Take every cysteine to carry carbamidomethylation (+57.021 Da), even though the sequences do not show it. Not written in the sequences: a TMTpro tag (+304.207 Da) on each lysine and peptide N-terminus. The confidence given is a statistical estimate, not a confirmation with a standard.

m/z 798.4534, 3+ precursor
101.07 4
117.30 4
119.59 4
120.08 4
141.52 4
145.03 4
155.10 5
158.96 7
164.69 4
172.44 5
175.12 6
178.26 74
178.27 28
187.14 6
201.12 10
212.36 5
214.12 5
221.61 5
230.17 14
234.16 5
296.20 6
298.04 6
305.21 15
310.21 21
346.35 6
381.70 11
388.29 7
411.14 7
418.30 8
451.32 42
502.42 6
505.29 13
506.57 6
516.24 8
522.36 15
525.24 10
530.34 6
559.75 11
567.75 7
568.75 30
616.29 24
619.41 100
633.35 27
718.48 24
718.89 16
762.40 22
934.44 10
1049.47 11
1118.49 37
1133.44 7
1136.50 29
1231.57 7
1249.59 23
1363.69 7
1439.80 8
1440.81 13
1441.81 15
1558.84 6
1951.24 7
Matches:
  AEQEGDDSLLITVVPAK | near certain, 99%
Modified residues: only the fixed ones
Chemical formula: C93[13C]14H179N21[15N]4O35
Monoisotopic mass: 2392.3347 Da
Error: +1.6 ppm
Matched intensity: 50%
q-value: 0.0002
From protein: Nexilin (Nexn, G4W8R3)
Location: 147-163
Protein's organism: Mus musculus
Precursor neutral mass: 2392.338 Da
Order not fixed by the main ion series: A1-E2, G5-D6, L10-V13
Annotation: 101.07 [imm. Q], 201.12 [internal SL], 296.20 [internal VVP], 305.21 [intact tag], 310.21 [y3++], 451.32 [y1+], 505.29 [b2+], 522.36 [y2+], 619.41 [y3+], 633.35 [b3+], 718.48 [y4+], 762.40 [b4+], 934.44 [b6+], 1049.47 [b7+], 1118.49 [b8-H2O+], 1136.50 [b8+], 1231.57 [b9-H2O+], 1249.59 [b9+]

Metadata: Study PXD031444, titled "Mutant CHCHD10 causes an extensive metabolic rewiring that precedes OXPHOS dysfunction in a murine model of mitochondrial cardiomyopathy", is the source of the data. Sample from Mus musculus. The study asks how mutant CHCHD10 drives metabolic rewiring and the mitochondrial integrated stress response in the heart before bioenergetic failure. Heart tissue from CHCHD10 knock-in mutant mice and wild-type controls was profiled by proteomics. The sample: material: heart. Enzyme: trypsin. The instrument in this experiment was Orbitrap Fusion Lumos; ions were fragmented by HCD.